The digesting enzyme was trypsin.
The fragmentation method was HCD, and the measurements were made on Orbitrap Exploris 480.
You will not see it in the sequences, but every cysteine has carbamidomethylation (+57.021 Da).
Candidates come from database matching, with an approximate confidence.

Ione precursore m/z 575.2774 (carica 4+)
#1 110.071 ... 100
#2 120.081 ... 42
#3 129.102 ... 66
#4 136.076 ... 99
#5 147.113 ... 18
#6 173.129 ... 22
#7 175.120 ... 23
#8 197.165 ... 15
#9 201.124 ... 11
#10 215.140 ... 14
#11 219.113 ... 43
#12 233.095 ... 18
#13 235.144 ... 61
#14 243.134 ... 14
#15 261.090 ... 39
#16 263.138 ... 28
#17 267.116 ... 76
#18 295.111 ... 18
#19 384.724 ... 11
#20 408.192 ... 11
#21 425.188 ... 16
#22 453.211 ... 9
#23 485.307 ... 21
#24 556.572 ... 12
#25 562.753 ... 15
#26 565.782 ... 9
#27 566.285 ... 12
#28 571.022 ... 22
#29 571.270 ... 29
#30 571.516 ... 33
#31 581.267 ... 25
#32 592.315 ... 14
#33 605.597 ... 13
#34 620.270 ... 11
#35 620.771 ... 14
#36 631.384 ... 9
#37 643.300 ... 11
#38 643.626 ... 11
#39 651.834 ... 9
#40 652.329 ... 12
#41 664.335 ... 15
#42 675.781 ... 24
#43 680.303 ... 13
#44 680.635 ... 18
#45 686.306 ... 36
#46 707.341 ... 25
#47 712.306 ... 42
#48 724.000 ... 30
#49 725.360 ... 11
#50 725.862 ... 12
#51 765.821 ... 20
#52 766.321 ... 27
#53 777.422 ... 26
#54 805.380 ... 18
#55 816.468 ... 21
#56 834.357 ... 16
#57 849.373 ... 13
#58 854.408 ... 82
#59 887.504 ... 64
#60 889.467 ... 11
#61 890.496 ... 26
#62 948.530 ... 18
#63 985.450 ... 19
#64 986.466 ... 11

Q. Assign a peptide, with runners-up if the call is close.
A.
#1 KIELFHYQDGAFHMQYDR (almost certain, 99%)

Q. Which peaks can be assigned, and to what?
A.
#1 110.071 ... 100 [H immonium]
#2 120.081 ... 42 [F immonium]
#3 129.102 ... 66 [?]
#4 136.076 ... 99 [Y immonium]
#5 147.113 ... 18 [?]
#6 173.129 ... 22 [?]
#7 175.120 ... 23 [y(1)]
#8 197.165 ... 15 [?]
#9 201.124 ... 11 [?]
#10 215.140 ... 14 [?]
#11 219.113 ... 43 [?]
#12 233.095 ... 18 [?]
#13 235.144 ... 61 [?]
#14 243.134 ... 14 [?]
#15 261.090 ... 39 [?]
#16 263.138 ... 28 [?]
#17 267.116 ... 76 [?]
#18 295.111 ... 18 [?]
#19 384.724 ... 11 [b(6)^2]
#20 408.192 ... 11 [?]
#21 425.188 ... 16 [y(6)^2]
#22 453.211 ... 9 [y(3)]
#23 485.307 ... 21 [?]
#24 556.572 ... 12 [y(13)^3]
#25 562.753 ... 15 [y(9)^2]
#26 565.782 ... 9 [?]
#27 566.285 ... 12 [?]
#28 571.022 ... 22 [parent-17^4]
#29 571.270 ... 29 [parent-17^4 iso1]
#30 571.516 ... 33 [parent-17^4 iso2]
#31 581.267 ... 25 [y(4)]
#32 592.315 ... 14 [?]
#33 605.597 ... 13 [y(14)^3]
#34 620.270 ... 11 [y(10)^2]
#35 620.771 ... 14 [y(10)^2 iso1]
#36 631.384 ... 9 [b(5)]
#37 643.300 ... 11 [y(15)^3]
#38 643.626 ... 11 [?]
#39 651.834 ... 9 [b(11)^2]
#40 652.329 ... 12 [?]
#41 664.335 ... 15 [?]
#42 675.781 ... 24 [y(11)-17^2]
#43 680.303 ... 13 [?]
#44 680.635 ... 18 [?]
#45 686.306 ... 36 [y(16)^3]
#46 707.341 ... 25 [?]
#47 712.306 ... 42 [y(5)]
#48 724.000 ... 30 [y(17)^3]
#49 725.360 ... 11 [b(12)^2]
#50 725.862 ... 12 [b(12)^2 iso1]
#51 765.821 ... 20 [y(12)^2]
#52 766.321 ... 27 [y(12)^2 iso1]
#53 777.422 ... 26 [?]
#54 805.380 ... 18 [?]
#55 816.468 ... 21 [?]
#56 834.357 ... 16 [y(13)^2]
#57 849.373 ... 13 [y(6)]
#58 854.408 ... 82 [?]
#59 887.504 ... 64 [?]
#60 889.467 ... 11 [?]
#61 890.496 ... 26 [?]
#62 948.530 ... 18 [?]
#63 985.450 ... 19 [?]
#64 986.466 ... 11 [?]

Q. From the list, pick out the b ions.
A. b5, b6, b11 and b12.

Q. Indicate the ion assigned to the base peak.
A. At m/z 110.071: H immonium, corresponding to the immonium ion of histidine.

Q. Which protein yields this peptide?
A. Protein disulfide-isomerase A5 (Pdia5, Q921X9), residues 105 to 122.